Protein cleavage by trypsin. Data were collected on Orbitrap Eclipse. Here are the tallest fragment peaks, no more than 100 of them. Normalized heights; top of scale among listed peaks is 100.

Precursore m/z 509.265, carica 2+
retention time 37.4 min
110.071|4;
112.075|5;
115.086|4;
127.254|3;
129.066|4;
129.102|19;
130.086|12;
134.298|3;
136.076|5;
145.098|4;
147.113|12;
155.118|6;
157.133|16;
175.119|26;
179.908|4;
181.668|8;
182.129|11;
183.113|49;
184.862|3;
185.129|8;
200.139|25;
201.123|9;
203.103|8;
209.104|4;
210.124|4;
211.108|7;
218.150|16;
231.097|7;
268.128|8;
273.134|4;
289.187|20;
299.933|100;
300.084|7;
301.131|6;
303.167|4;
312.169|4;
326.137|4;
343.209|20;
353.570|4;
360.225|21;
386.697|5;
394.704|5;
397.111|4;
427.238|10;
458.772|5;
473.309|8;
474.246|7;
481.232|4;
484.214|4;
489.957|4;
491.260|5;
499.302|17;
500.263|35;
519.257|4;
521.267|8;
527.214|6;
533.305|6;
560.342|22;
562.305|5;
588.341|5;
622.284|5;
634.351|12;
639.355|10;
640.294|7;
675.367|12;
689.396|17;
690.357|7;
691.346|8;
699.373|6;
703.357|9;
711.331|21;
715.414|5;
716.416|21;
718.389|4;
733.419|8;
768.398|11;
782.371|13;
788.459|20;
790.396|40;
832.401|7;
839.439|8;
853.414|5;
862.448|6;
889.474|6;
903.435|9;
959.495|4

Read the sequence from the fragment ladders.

Given a precursor m/z of 509.265 and a charge of 2+, the neutral mass equals 1016.515 Da.

In the y series, reading runs from the C-terminus and begins at water plus a proton (19.018):
y1 147.113: +128.095 = K
y2 218.150: +71.037 = A
y3 289.187: +71.037 = A
y4 360.225: +71.038 = A
y5 473.309: +113.084 = L/I
y6 560.342: +87.033 = S
y7 675.367: +115.025 = D
y8 790.396: +115.029 = D
Interval from the last y ion to the full peptide (MH+): 227.13 = a gap, perhaps A + R, or L/I + N, or Q + V

So far the sequence reads <227.13>DDSLAAAK, with masses in place of the unread parts. Any L could be I.

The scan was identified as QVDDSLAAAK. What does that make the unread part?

227.13: QV, 227.127 by calculation
Peptide mass: 1016.514 Da (calculated).

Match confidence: very high, 99%
Matched peaks:
| m/z | ion |
|---|---|
| 129.102 | y(1)-H2O |
| 130.086 | y(1)-NH3 |
| 147.113 | y(1) |
| 200.139 | a(2) |
| 201.123 | y(2)-NH3 |
| 210.124 | b(2)-H2O |
| 211.108 | b(2)-NH3 |
| 218.150 | y(2) |
| 289.187 | y(3) |
| 326.137 | b(3)-NH3 |
| 360.225 | y(4) |
| 386.697 | y(8)-H2O(2+) |
| 473.309 | y(5) |
| 500.263 | precursor-H2O(2+) |
| 527.214 | b(5)-H2O |
| 560.342 | y(6) |
| 640.294 | b(6)-H2O |
| 675.367 | y(7) |
| 711.331 | b(7)-H2O |
| 782.371 | b(8)-H2O |
| 790.396 | y(8) |
| 853.414 | b(9)-H2O |
Probable second peptide in the scan: IAEGM(ox)GVPAR, charge 2, m/z 508.76; its peaks: y(1) 175.119, b(2) 185.129, y(3) 343.209, y(5) 499.302, y(7) 703.357, y(8) 832.401, y(9) 903.435